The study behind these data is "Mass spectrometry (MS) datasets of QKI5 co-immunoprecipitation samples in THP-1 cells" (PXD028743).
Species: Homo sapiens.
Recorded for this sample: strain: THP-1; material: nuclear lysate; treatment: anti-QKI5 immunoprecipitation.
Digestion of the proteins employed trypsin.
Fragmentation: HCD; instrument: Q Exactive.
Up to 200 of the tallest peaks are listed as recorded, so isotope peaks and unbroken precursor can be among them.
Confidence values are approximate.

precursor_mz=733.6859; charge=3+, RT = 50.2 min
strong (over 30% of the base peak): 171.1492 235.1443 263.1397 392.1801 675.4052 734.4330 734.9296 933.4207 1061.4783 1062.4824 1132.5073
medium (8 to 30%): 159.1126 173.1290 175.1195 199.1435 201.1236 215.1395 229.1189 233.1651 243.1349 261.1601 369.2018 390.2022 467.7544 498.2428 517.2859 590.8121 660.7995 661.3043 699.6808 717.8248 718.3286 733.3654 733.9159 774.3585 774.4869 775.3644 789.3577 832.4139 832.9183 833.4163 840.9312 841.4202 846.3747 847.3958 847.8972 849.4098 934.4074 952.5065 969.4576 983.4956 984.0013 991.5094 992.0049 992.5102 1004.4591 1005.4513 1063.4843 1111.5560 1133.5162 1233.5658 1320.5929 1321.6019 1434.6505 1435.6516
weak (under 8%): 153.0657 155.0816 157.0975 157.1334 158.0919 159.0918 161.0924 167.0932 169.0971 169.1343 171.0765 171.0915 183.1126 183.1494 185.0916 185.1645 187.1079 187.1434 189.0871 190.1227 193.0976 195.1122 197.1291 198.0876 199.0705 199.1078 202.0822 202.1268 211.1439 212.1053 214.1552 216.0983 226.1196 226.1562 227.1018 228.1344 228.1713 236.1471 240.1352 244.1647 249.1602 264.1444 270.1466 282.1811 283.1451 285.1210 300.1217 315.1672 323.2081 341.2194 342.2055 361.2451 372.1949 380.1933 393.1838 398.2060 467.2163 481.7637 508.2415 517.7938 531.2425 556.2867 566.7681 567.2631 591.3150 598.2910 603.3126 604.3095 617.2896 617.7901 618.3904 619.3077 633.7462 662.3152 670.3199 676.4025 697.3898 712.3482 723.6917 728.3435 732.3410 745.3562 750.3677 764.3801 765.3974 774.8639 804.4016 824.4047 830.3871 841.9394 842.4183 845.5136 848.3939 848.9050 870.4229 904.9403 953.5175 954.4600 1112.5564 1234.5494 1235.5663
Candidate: YVELFLNSTAGASGGAYEH(cam)R (confidence 0.90)
Calculated monoisotopic mass: 2198.0392 Da | Precursor mass error: -1.5 ppm | Bond coverage: 16 of 19 | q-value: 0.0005 | From protein: Heterogeneous nuclear ribonucleoprotein H (HNRNPH1, P31943) | Protein positions: 356-375 | Order not shown by the fragments: Y1-V2, L4-F5, G15-A16
Matched peaks: 235.14 a2; 1061.48 y10; 263.14 b2; 392.18 b3; 933.42 y8; 1132.51 y11; 1062.48 y10 13C; 846.37 y7; 175.12 y1; 1320.59 y13; 233.17 internal LF-CO; 1004.46 y9; 369.20 y2; 201.12 internal VE-CO; 717.82 y14²⁺; 390.20 internal ELF; 229.12 internal VE; 661.30 y4; 1133.52 y11 13C; 774.36 y15²⁺; 1434.65 y14; 215.14 internal EL-CO; 789.36 y6; 261.16 internal LF; 660.80 y13²⁺; 718.33 y14²⁺ 13C; 1435.65 y14 13C; 243.13 internal EL; 1063.48 y10 13C2; 1233.57 y12; 498.24 y3; 1321.60 y13 13C; 775.36 y15²⁺ 13C2; 236.15 a2 13C; 216.10 internal GAS; 202.08 internal NS; 189.09 internal ST; 774.86 y15²⁺ 13C; 393.18 b3 13C; 228.13 internal LN; 617.79 y12²⁺ 13C; 171.08 internal ST-H2O; 264.14 b2 13C; 315.17 internal LNS; 566.77 y11²⁺; 342.21 internal VEL; 617.29 y12²⁺; 531.24 y10²⁺; 467.22 y8²⁺; 372.19 internal ELF-H2O; 158.09 y1-NH3; 202.13 internal VE-CO 13C; 161.09 internal ST-CO; 198.09 internal GAS-H2O